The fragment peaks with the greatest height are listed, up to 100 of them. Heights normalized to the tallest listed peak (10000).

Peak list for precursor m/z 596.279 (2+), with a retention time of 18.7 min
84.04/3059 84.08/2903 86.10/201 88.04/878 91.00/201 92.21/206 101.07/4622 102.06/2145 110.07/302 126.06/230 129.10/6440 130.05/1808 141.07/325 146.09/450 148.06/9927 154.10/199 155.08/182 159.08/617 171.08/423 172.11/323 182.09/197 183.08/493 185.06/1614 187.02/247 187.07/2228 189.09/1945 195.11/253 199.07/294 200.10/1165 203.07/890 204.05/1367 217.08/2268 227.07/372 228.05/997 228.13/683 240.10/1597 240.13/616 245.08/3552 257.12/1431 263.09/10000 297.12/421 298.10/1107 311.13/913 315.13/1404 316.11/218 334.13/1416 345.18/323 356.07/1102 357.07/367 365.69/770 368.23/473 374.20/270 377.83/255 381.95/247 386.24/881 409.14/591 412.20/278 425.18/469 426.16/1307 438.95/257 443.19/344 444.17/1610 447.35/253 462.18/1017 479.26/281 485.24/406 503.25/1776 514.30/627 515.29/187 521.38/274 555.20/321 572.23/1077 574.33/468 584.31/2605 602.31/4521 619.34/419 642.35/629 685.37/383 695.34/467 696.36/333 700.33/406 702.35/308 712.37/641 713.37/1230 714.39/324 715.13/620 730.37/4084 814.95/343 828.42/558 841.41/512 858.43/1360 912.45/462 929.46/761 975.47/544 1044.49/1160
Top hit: SEKGTVQQADE
Confidence: almost certain, 99%
Modified residues: none
Intensity explained: 67%
Cleavages seen: 8 of 10
Protein's organism: Homo sapiens
Neutral mass: 1190.543 Da
Order taken from the database: S1-E2, G4-T5
Fragment assignments:
imm. K-NH3	84.08
imm. D	88.04
imm. Q	101.07
imm. E	102.06
y1-H2O	130.05
GT-H2O internal	141.07
y1	148.06
GT internal	159.08
QA-CO internal	172.11
AD internal	187.07
a2	189.09
b2-H2O	199.07
QA internal	200.10
b2	217.08
VQ internal	228.13
y2-H2O	245.08
QQ internal	257.12
y2	263.09
QAD internal	315.13
y3-H2O	316.11
y3	334.13
b3	345.18
b7^2+	365.69
KGTV internal	386.24
y4-H2O	444.17
y4	462.18
b5-H2O	485.24
b5	503.25
y5-H2O	572.23
b6-H2O	584.31
b6	602.31
b7-H2O	712.37
b7	730.37
b8-NH3	841.41
b8	858.43
b9-NH3	912.45
b9	929.46
y9	975.47
b10	1044.49

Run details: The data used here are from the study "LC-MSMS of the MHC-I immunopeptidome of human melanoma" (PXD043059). Sample species: Homo sapiens. Sample conditions: extract: MHC class I immunoprecipitated peptides. Digestion: none; peptides measured without protease treatment. Instrument = orbitrap.